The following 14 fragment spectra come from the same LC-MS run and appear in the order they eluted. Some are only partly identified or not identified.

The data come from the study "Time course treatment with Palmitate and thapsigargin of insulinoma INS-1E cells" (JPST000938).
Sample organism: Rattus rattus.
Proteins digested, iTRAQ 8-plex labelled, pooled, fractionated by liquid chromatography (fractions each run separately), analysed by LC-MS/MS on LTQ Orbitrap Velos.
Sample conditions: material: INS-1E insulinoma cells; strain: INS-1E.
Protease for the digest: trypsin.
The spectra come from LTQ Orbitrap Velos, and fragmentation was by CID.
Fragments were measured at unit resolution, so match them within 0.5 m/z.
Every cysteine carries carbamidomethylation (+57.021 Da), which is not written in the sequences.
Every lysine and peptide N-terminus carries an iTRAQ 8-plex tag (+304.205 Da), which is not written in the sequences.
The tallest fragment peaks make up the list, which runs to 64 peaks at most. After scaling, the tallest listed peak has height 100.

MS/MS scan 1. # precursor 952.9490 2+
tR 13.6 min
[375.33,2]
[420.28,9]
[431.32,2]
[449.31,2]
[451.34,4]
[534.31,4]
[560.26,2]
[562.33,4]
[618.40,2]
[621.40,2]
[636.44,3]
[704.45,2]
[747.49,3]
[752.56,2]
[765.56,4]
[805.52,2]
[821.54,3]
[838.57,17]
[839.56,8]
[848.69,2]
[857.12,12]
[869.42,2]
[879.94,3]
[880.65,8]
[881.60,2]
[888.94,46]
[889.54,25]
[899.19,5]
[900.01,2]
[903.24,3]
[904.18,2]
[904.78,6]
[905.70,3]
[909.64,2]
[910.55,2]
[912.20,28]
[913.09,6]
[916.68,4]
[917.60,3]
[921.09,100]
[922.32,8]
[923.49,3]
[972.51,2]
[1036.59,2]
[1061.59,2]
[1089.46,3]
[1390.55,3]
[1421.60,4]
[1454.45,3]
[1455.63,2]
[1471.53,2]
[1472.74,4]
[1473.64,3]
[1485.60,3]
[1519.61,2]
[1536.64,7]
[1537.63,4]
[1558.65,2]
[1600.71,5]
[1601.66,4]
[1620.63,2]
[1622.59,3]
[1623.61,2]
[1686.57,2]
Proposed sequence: DNSTM[Oxidation]GYM[Dioxidation]MAK
P(correct): 30%
Could also be: DNSTM[Oxidation]GYMM[Dioxidation]AK, probability 10%
These differ only in where the modification sits.
Ions assigned (top candidate):
- b(1), 420.28
- y(1), 451.34
- b(2), 534.31
- b(3), 621.40
- y(3)-NH3, 636.44
- b(4)-H2O, 704.45
- b(5), 869.42
- b(7), 1089.46
- b(10), 1454.45
- b(10) 13C, 1455.63
- y(10), 1485.60

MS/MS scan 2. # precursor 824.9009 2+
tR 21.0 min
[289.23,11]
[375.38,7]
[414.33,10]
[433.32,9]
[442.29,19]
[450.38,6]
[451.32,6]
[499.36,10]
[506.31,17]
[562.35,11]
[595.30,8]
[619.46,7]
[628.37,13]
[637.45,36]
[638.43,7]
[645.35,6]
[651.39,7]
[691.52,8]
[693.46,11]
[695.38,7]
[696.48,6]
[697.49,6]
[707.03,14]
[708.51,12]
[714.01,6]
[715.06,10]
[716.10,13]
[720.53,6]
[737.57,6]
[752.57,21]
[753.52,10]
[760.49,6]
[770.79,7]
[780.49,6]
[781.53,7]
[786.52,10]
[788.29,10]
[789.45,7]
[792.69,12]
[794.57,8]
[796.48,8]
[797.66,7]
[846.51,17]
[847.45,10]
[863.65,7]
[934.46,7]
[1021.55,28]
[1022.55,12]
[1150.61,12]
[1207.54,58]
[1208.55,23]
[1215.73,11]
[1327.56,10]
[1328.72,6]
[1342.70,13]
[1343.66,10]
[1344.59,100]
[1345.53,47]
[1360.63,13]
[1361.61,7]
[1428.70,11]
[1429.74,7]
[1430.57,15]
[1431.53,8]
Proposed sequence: HGESAW[Dioxidation]NLENR
P(correct): 90%
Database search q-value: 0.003; Protein match: Phosphoglycerate mutase 1 (Pgam1, P25113)
Ions assigned:
- y(2), 289.23
- a(1), 414.33
- b(1), 442.29
- b(2), 499.36
- y(10)-H2O(2+), 595.30
- b(3), 628.37
- y(5), 645.35
- b(5), 786.52
- y(7), 934.46
- y(8), 1021.55
- y(8) 13C, 1022.55
- y(9), 1150.61
- y(10), 1207.54
- y(10) 13C, 1208.55
- b(9)-H2O, 1342.70
- b(9), 1360.63
- b(9) 13C, 1361.61

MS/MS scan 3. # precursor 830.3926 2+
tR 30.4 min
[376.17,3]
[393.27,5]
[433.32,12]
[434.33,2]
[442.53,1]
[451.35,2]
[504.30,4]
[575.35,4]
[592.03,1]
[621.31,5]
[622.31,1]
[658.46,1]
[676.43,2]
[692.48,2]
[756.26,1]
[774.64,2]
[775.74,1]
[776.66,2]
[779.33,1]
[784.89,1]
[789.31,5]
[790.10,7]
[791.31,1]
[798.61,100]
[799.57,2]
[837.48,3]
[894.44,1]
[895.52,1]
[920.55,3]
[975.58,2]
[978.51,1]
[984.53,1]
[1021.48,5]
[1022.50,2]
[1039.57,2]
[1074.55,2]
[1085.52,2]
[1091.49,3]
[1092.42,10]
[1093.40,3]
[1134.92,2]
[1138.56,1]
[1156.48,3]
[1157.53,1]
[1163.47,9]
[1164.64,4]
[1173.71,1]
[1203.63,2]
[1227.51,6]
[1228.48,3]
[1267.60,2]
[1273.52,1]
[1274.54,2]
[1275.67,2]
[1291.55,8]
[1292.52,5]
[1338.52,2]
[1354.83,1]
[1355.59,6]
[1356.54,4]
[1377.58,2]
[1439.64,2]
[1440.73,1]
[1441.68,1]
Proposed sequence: QAATM[Oxidation]SEVEW[Dioxidation]R
P(correct): 90%
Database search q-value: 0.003; Protein match: Signal recognition particle subunit SRP68 (Srp68, A0A8I6G2B2)
Ions assigned:
- y(2)-NH3, 376.17
- y(2), 393.27
- b(1), 433.32
- b(1) 13C, 434.33
- b(2), 504.30
- b(3), 575.35
- y(4), 621.31
- y(4) 13C, 622.31
- y(6), 837.48
- b(7)-H2O, 1021.48
- y(8), 1085.52
- y(9), 1156.48
- y(9) 13C, 1157.53
- y(10), 1227.51
- y(10) 13C, 1228.48
- b(9), 1267.60

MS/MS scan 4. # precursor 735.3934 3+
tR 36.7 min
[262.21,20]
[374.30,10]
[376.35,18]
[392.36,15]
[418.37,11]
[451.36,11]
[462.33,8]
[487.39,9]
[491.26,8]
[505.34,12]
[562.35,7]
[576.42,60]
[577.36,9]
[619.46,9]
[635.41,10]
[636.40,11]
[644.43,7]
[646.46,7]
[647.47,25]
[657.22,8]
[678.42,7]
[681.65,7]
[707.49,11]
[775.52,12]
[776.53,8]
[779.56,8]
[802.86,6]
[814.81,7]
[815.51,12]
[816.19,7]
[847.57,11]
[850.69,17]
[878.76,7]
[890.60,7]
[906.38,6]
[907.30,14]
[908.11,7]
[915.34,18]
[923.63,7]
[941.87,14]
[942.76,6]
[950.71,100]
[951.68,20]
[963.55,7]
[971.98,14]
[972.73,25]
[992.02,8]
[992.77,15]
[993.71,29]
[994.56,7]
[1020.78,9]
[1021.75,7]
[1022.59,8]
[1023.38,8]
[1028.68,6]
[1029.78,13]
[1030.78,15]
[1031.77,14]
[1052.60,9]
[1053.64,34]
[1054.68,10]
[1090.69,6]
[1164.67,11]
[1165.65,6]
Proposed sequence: SLAAAGYDVEKN[Deamidated]NSR
P(correct): 60%
Could also be: SLAAAGYDVEKNN[Deamidated]SR, probability 35%
These differ only in where the modification sits.
Protein match: Histone H1.1 (H1-1, D4A3K5)
Ions assigned (top candidate):
- y(2), 262.21
- y(3), 376.35
- b(1), 392.36
- y(5)(2+), 462.33
- b(2)-H2O, 487.39
- y(4), 491.26
- b(2), 505.34
- b(3) or y(7)(2+), 576.42
- a(4), 619.46
- b(4), 647.47
- b(6), 775.52
- b(6) 13C, 776.53
- y(11)(2+), 779.56
- y(13)(2+), 850.69
- y(14)(2+), 907.30
- b(12)(2+), 915.34
- y(5), 923.63
- b(13)(2+), 971.98
- y(6), 1052.60
- b(8), 1053.64
- b(8) 13C, 1054.68

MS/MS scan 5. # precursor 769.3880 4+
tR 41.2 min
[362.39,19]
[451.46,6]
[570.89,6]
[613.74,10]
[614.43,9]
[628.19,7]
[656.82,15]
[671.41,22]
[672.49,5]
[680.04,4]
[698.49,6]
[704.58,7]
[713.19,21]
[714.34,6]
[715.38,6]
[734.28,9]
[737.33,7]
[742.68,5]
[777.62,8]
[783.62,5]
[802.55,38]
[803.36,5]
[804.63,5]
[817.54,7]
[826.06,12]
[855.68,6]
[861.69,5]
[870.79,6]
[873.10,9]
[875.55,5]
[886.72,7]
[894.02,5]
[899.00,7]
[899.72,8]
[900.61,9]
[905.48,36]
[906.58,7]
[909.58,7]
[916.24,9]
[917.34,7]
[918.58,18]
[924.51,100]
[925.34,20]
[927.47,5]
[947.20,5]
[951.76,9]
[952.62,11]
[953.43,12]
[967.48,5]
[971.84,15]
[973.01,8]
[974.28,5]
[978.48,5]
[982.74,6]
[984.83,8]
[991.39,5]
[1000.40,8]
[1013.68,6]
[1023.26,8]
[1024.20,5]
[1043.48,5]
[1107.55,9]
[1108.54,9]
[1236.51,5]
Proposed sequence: GPPDFSSDEEREPTPVLGSGASVGR[Methyl]GR
P(correct): 80%
Could also be: GPPDFSSDEEREPTPVLGSGASVGRGR[Methyl], probability 10%
These differ only in where the modification sits.
Protein match: Lamina-associated polypeptide 2, isoform beta (Tmpo, Q62733)
Ions assigned (top candidate):
- b(1), 362.39
- y(13)(2+) or y(18)(3+), 613.74
- y(19)(3+), 656.82
- b(4), 671.41
- b(4) 13C, 672.49
- y(7)-H2O, 698.49
- y(15)(2+), 713.19
- y(16)(2+), 777.62
- y(23)(3+), 802.55
- b(12)(2+), 826.06
- y(17)(2+), 855.68
- y(25)(3+), 873.10
- y(10)-NH3, 900.61
- b(6), 905.48
- b(6) 13C, 906.58
- b(14)-H2O(2+), 916.24
- b(14)(2+), 924.51
- y(19)(2+), 984.83
- b(16)(2+), 1023.26
- b(8), 1107.55
- b(18)(2+), 1108.54
- b(9), 1236.51

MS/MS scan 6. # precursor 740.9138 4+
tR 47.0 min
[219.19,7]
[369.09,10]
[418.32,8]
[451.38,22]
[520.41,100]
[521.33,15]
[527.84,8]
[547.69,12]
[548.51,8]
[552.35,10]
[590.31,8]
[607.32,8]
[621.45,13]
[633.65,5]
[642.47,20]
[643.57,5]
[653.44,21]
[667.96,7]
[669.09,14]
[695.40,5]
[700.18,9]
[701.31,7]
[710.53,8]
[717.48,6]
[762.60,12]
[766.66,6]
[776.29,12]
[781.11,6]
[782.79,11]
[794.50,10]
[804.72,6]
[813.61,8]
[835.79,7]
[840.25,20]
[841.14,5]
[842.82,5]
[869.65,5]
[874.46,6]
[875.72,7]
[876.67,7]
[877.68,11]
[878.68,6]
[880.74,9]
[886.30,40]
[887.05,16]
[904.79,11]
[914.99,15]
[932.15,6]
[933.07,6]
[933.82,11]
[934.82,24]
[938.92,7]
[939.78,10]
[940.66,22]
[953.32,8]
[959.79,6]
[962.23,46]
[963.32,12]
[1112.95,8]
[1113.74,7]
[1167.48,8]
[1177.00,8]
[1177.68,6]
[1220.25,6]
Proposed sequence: LQQLKDETGELSSADEKR at M+1
P(correct): 30%
Ions assigned:
- b(1), 418.32
- y(2)-NH3, 590.31
- y(2), 607.32
- b(6)(2+), 667.96
- y(12)(2+), 813.61
- b(15)(2+), 1112.95

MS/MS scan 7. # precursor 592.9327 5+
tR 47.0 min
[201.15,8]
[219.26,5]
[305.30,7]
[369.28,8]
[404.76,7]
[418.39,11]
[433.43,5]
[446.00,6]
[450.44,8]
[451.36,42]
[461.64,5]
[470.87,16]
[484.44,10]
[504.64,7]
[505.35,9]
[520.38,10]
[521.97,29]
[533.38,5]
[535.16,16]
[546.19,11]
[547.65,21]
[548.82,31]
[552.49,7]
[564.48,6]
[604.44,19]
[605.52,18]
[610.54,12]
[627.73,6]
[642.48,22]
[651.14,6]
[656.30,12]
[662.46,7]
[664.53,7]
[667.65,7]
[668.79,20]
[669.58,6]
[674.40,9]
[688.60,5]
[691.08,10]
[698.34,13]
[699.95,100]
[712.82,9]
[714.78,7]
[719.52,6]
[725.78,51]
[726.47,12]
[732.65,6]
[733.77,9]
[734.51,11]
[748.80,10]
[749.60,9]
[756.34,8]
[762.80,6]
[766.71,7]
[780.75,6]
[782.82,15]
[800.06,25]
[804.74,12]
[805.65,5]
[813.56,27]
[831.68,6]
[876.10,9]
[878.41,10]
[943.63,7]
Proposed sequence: LQQLKDETGELSSADEKR at M+1
P(correct): 99%
Protein match: Regulator of nonsense transcripts 1 (Upf1, A0A0U1RS25)
Ions assigned:
- b(1), 418.39
- y(6)(2+), 505.35
- b(2), 546.19
- y(7)(2+), 548.82
- b(5)(2+), 610.54
- b(3), 674.40
- y(10)(2+), 698.34
- b(7)(2+), 732.65
- y(11)(2+), 748.80
- y(12)(2+), 813.56
- b(10)(2+), 876.10

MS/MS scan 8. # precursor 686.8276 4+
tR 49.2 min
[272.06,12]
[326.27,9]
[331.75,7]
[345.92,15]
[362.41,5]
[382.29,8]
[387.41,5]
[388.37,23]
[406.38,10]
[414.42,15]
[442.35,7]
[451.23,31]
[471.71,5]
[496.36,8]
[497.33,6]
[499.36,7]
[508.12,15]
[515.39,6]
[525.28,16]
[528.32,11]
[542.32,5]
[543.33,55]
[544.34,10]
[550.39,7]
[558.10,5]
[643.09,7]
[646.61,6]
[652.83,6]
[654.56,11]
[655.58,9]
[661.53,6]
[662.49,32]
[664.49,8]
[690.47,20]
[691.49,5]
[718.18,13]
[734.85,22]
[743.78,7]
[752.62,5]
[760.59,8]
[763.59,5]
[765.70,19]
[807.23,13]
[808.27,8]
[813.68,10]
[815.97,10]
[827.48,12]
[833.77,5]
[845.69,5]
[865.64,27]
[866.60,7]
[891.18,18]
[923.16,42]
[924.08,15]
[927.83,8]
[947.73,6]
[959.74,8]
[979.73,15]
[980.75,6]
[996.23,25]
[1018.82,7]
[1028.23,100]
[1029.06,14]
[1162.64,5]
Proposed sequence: THFPLDVQW[Dioxidation]NDLDYM[Oxidation]DARR
P(correct): 85%
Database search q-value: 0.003
Ions assigned:
- b(3)(2+), 345.92
- b(1), 406.38
- y(6)(2+), 414.42
- b(5)(2+), 451.23
- y(4)-H2O, 499.36
- a(2), 515.39
- b(2)-H2O, 525.28
- y(8)(2+), 528.32
- b(2), 543.33
- b(2) 13C, 544.34
- b(7)(2+), 558.10
- y(10)(2+), 643.09
- a(3), 662.49
- y(5), 664.49
- b(3), 690.47
- b(3) 13C, 691.49
- y(17)(3+), 734.85
- y(12)(2+), 815.97
- y(6), 827.48
- b(11)(2+), 845.69
- y(13)(2+), 865.64
- y(14)(2+), 923.16
- b(13)(2+), 959.74
- y(15)(2+), 979.73
- y(16)(2+), 1028.23

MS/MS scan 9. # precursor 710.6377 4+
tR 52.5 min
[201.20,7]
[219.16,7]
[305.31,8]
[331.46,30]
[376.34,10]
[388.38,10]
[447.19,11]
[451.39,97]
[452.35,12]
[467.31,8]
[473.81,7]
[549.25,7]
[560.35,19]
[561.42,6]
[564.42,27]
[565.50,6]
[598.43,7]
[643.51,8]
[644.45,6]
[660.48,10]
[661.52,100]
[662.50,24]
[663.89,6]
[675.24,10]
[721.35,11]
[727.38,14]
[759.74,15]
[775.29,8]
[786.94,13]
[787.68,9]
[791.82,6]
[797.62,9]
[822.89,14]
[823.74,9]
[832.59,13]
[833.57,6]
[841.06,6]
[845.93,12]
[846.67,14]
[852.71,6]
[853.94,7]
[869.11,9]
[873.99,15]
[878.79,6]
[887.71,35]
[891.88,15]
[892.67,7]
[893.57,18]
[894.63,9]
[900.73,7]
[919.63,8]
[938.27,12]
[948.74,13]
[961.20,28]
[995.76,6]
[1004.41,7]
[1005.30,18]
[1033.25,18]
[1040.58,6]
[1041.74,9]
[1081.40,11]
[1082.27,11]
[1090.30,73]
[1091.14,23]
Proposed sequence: AAIDW[Dioxidation]FDGKEFSGNPIK
P(correct): 90%
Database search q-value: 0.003
Ions assigned:
- y(3)(2+), 331.46
- b(1), 376.34
- y(4)(2+), 388.38
- b(2) or b(5)(2+), 447.19
- y(1), 451.39
- y(1) 13C, 452.35
- b(3), 560.35
- b(3) 13C, 561.42
- y(2), 564.42
- y(2) 13C, 565.50
- y(3)-H2O, 643.51
- y(3), 661.52
- y(3) 13C, 662.50
- y(5), 832.59
- y(5) 13C, 833.57
- b(10)(2+), 887.71
- b(5), 893.57
- b(5) 13C, 894.63
- y(11)(2+), 900.73
- y(6), 919.63
- b(11)(2+), 961.20
- b(12)-H2O(2+), 995.76
- b(13)(2+), 1033.25
- b(6), 1040.58
- b(14)(2+), 1090.30

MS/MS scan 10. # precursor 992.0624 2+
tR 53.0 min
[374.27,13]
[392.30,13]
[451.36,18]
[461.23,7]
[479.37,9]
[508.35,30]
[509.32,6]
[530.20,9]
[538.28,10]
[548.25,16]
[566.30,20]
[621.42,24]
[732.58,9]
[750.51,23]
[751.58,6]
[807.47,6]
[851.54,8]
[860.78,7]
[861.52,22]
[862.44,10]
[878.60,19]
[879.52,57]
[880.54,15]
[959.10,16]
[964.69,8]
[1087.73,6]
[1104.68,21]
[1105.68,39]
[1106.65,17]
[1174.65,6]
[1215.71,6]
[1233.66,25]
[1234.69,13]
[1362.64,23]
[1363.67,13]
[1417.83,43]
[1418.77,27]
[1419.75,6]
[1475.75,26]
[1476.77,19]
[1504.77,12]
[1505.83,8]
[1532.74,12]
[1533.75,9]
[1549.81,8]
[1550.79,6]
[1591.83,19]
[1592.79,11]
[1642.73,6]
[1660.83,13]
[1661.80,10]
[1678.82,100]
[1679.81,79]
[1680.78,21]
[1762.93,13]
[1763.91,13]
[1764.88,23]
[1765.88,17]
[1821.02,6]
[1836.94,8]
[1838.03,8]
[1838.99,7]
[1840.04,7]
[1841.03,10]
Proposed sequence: SSSPSEILQELGK
P(correct): 99%
Protein match: Glutaminase kidney isoform, mitochondrial (Gls, P13264)
Ions assigned:
- b(1), 392.30
- y(1), 451.36
- b(2)-H2O, 461.23
- b(2), 479.37
- y(2), 508.35
- y(2) 13C, 509.32
- a(3), 538.28
- b(3)-H2O, 548.25
- b(3), 566.30
- y(3), 621.42
- y(4), 750.51
- y(4) 13C, 751.58
- a(6), 851.54
- y(5)-NH3 or b(6)-H2O, 861.52
- y(5), 878.60
- b(6), 879.52
- b(6) 13C, 880.54
- y(7), 1104.68
- b(8), 1105.68
- b(8) 13C, 1106.65
- b(9) or y(8), 1233.66
- b(10), 1362.64
- b(10) 13C, 1363.67
- y(10), 1417.83
- y(10) 13C, 1418.77
- b(11), 1475.75
- b(11) 13C, 1476.77
- y(11), 1504.77
- y(11) 13C, 1505.83
- b(12), 1532.74
- b(12) 13C, 1533.75
- y(12), 1591.83
- y(12) 13C, 1592.79

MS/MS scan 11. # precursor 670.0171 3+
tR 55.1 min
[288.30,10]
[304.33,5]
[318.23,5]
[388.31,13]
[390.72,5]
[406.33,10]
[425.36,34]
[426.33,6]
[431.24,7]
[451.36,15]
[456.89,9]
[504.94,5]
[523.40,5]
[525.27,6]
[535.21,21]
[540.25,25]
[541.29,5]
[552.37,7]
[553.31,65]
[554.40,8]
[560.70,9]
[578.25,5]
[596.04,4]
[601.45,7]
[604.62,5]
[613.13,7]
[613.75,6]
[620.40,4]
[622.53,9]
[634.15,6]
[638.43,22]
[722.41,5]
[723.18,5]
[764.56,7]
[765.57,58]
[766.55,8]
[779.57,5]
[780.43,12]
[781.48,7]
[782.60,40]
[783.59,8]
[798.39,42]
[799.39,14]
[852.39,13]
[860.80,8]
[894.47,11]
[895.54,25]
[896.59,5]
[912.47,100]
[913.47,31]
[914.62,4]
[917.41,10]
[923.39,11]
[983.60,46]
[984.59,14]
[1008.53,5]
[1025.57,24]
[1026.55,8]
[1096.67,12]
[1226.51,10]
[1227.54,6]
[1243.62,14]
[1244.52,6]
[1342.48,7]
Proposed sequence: TFLVW[Dioxidation]INEEDHLR
P(correct): 90%
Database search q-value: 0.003; Protein match: Creatine kinase B-type (Ckb, P07335)
Ions assigned:
- y(2), 288.30
- y(6)-H2O(2+), 390.72
- b(1), 406.33
- y(3), 425.36
- y(3) 13C, 426.33
- y(7)(2+), 456.89
- y(4)-NH3, 523.40
- y(12)(3+), 535.21
- y(4), 540.25
- y(4) 13C, 541.29
- b(2), 553.31
- b(2) 13C, 554.40
- y(9)(2+), 622.53
- a(3), 638.43
- b(4), 765.57
- b(4) 13C, 766.55
- y(6)-H2O, 780.43
- y(6)-H2O 13C, 781.48
- y(6), 798.39
- y(6) 13C, 799.39
- b(11)(2+), 860.80
- y(7)-H2O, 894.47
- y(7), 912.47
- y(7) 13C, 913.47
- b(12)(2+), 917.41
- b(5), 983.60
- b(5) 13C, 984.59
- y(8)-NH3, 1008.53
- y(8), 1025.57
- y(8) 13C, 1026.55
- b(6), 1096.67
- y(9), 1243.62
- y(9) 13C, 1244.52

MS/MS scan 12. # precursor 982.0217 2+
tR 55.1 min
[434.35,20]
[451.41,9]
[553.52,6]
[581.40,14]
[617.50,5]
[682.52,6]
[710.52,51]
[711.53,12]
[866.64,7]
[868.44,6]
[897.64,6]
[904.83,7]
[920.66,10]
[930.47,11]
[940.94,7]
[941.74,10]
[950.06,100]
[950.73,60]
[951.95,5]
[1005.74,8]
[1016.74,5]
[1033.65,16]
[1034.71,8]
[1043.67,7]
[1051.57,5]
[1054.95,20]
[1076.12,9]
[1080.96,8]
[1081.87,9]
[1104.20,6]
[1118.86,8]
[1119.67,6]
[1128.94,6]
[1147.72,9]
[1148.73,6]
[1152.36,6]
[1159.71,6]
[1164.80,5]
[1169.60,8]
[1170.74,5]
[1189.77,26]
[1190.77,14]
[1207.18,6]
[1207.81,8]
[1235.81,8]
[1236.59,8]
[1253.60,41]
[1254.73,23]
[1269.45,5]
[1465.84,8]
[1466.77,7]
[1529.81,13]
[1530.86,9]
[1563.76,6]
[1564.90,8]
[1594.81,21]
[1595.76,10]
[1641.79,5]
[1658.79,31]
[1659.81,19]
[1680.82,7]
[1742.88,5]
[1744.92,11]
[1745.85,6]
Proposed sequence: EFEPLLNW[Dioxidation]M[Oxidation]K
P(correct): 90%
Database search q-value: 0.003; Protein match: Endoplasmin (Hsp90b1, Q66HD0)
Ions assigned:
- b(1), 434.35
- y(1), 451.41
- a(2), 553.52
- b(2), 581.40
- a(3), 682.52
- b(3), 710.52
- b(3) 13C, 711.53
- b(5), 920.66
- y(4), 930.47
- a(6), 1005.74
- b(6), 1033.65
- b(6) 13C, 1034.71
- y(5), 1043.67
- b(7), 1147.72
- b(7) 13C, 1148.73
- y(7), 1253.60
- y(7) 13C, 1254.73
- y(9), 1529.81
- y(9) 13C, 1530.86

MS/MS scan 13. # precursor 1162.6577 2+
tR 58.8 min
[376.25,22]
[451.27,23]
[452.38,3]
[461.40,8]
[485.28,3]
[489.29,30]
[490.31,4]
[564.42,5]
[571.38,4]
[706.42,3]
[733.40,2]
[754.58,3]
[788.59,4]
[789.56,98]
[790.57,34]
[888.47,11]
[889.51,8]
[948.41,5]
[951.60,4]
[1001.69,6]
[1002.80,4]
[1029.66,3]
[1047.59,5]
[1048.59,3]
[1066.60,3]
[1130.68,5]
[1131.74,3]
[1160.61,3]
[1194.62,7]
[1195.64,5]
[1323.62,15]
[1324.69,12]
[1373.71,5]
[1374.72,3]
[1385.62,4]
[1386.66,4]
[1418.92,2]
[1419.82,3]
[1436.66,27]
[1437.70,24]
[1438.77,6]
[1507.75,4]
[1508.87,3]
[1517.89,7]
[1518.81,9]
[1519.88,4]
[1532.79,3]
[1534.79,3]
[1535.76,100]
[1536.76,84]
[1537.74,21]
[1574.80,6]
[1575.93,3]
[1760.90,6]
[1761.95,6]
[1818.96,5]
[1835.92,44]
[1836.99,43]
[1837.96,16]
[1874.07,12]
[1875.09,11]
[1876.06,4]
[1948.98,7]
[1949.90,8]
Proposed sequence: ALPFW[Dioxidation]NEEIVPQIK
P(correct): 90%
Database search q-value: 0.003; Protein match: Phosphoglycerate mutase 1 (Pgam1, P25113)
Ions assigned:
- b(1), 376.25
- y(1), 451.27
- y(1) 13C, 452.38
- a(2), 461.40
- b(2), 489.29
- b(2) 13C, 490.31
- y(2), 564.42
- b(4), 733.40
- y(4), 789.56
- y(4) 13C, 790.57
- y(5), 888.47
- y(5) 13C, 889.51
- b(5), 951.60
- y(6), 1001.69
- y(6) 13C, 1002.80
- b(6)-H2O, 1047.59
- y(7), 1130.68
- y(7) 13C, 1131.74
- b(7), 1194.62
- b(7) 13C, 1195.64
- b(8), 1323.62
- b(8) 13C, 1324.69
- y(9), 1373.71
- y(9) 13C, 1374.72
- b(9), 1436.66
- b(9) 13C, 1437.70
- a(10), 1507.75
- b(10)-H2O, 1517.89
- b(10)-NH3, 1518.81
- b(10)-NH3 13C, 1519.88
- b(10), 1535.76
- b(10) 13C, 1536.76
- y(10)-NH3, 1574.80
- y(10)-NH3 13C, 1575.93
- b(12), 1760.90
- b(12) 13C, 1761.95
- y(12)-NH3, 1818.96
- y(12), 1835.92
- y(12) 13C, 1836.99
- b(13), 1874.07
- b(13) 13C, 1875.09
- y(13), 1948.98
- y(13) 13C, 1949.90

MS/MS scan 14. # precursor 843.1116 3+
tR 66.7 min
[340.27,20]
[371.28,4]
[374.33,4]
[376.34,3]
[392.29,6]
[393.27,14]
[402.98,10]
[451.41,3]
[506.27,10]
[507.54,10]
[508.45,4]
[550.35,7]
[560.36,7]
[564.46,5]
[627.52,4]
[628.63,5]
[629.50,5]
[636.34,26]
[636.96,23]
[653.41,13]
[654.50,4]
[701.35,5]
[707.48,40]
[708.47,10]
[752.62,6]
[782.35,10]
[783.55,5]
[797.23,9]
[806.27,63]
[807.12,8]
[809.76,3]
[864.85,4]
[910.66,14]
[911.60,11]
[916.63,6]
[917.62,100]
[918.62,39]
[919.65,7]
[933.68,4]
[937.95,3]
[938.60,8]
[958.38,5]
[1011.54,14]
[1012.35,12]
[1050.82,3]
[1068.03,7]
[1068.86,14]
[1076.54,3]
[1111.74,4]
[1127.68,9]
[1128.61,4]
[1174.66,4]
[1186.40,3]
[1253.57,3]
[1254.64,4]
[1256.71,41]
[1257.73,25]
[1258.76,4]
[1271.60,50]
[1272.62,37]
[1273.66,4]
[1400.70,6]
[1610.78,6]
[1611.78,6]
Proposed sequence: SPAFPLPLEPYTQEFLW[Dioxidation]R
P(correct): 90%
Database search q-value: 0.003; Protein match: General transcription factor 3C polypeptide 1 (Gtf3c1, Q63505)
Ions assigned:
- b(1), 392.29
- y(2), 393.27
- b(5)(2+), 402.98
- y(3), 506.27
- b(3), 560.36
- y(9)-H2O(2+), 627.52
- y(9)(2+) or y(4)-NH3, 636.34
- y(4), 653.41
- y(4) 13C, 654.50
- b(4), 707.48
- b(4) 13C, 708.47
- y(5), 782.35
- y(12)(2+), 806.27
- b(6), 917.62
- b(6) 13C, 918.62
- b(14)(2+), 937.95
- y(7), 1011.54
- y(17)(2+), 1068.86
- b(8), 1127.68
- b(8) 13C, 1128.61
- y(8), 1174.66
- y(9)-NH3, 1254.64
- b(9), 1256.71
- b(9) 13C, 1257.73
- y(9), 1271.60
- y(9) 13C, 1272.62
- y(10), 1400.70
- y(12), 1610.78
- y(12) 13C, 1611.78